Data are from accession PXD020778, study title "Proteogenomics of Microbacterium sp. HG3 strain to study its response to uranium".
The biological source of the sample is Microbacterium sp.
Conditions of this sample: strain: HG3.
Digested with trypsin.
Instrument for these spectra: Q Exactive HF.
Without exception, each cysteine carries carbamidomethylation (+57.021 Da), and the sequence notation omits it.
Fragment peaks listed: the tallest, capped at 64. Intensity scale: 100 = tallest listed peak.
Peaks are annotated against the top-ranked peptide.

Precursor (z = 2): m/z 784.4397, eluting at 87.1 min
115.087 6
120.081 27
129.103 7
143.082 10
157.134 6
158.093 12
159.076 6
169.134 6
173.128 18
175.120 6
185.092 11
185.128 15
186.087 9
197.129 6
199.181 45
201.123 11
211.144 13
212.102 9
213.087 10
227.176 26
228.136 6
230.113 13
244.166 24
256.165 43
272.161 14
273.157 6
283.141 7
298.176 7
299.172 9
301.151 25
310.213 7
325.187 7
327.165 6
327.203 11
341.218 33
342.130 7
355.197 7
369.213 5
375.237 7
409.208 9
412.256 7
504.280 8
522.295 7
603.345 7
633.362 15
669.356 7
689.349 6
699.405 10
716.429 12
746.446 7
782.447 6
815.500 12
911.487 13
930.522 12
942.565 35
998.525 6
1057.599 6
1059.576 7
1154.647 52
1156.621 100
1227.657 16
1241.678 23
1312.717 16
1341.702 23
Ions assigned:
mz,ion
244.166,y2
633.362,y5
746.446,y6
942.565,y8
1057.599,y9
1154.647,y10
1241.678,y11
1312.717,y12
143.082,b2
256.165,b3
327.203,b4
129.103,y1-H2O
355.197,y3-H2O
115.087,a2
272.161,IAS internal
310.213,PVI internal
369.213,IASP internal
409.208,PDPV internal
522.295,PDPVI internal
699.405,PVIFLE internal
120.081,immonium F
Sequence: AAIASPDPVIFLEPK - 0.99
PTMs: none | Precursor error: -0.6 ppm | Backbone bonds with an ion: 9 of 14 | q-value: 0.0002 | Measured neutral mass: 1566.865 Da | Order taken from the database: P8-V9, F11-E13, P14-K15
Looks chimeric with: LINAPEDVLVESLR [z=2] - y1 175.120, b2 227.176, b3 341.218, y3 375.237, b4 412.256, y4 504.280, y5 603.345, y6 716.429, y7 815.500, y8 930.522, y9 1059.576, y10 1156.621, y11 1227.657, y12 1341.702